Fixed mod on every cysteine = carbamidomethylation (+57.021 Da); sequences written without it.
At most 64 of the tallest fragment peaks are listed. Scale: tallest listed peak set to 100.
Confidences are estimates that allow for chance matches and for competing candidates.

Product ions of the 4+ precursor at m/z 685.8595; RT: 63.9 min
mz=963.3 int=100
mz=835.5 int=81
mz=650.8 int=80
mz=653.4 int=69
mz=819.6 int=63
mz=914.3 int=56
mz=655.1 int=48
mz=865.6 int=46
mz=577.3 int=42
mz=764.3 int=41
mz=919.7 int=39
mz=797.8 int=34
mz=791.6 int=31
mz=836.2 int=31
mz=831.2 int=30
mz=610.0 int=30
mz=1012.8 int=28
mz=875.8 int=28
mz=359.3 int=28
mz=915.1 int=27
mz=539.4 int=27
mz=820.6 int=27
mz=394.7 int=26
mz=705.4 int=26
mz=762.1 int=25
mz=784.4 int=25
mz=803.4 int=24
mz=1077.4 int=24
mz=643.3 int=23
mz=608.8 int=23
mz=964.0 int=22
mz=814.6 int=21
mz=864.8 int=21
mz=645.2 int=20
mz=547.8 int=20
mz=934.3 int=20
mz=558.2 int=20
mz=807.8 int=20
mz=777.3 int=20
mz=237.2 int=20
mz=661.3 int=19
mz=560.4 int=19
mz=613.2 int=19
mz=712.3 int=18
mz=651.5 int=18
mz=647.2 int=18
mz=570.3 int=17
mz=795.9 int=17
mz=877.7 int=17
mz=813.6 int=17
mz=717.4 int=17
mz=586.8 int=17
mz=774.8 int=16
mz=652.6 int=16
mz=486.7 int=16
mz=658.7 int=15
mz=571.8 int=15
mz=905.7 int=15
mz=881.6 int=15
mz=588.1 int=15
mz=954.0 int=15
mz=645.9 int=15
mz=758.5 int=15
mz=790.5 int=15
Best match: VHITHEVSSLDTLHALIAHM(+15.99)FPQK [secure]
Mods: oxidation on M20
Chemical formula: C123H194N34O35S
Calculated monoisotopic mass: 2739.4167 Da
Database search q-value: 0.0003
Observed mass: 2739.409 Da
Order taken from the database: V1-H2, S9-L10, T12-L13, H14-L16, H19-Q23
Interpreted peaks:
m/z 963.3: y17^2+
m/z 835.5: y22^3+
m/z 819.6: y14^2+
m/z 655.1: y11^2+
m/z 865.6: b23^3+
m/z 764.3: y20^3+
m/z 919.7: y16^2+
m/z 797.8: y21^3+
m/z 610.0: b11^2+
m/z 1012.8: y18^2+
m/z 359.3: b6^2+
m/z 762.1: y13^2+
m/z 803.4: y6
m/z 1077.4: y19^2+
m/z 934.3: b17^2+
m/z 237.2: b2
m/z 570.3: b5-18
m/z 877.7: b16^2+
m/z 717.4: b6
m/z 588.1: b5

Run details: Organisms in this study: Mus musculus and Rattus norvegicus. Conditions of this sample: material: brain membrane fraction; treatment: affinity purification with anti-NRX1A; method: Orbitrap Elite, CID top10. Digested with trypsin. Fragmentation = CID. Fragments were measured at unit resolution, so match them within 0.5 m/z.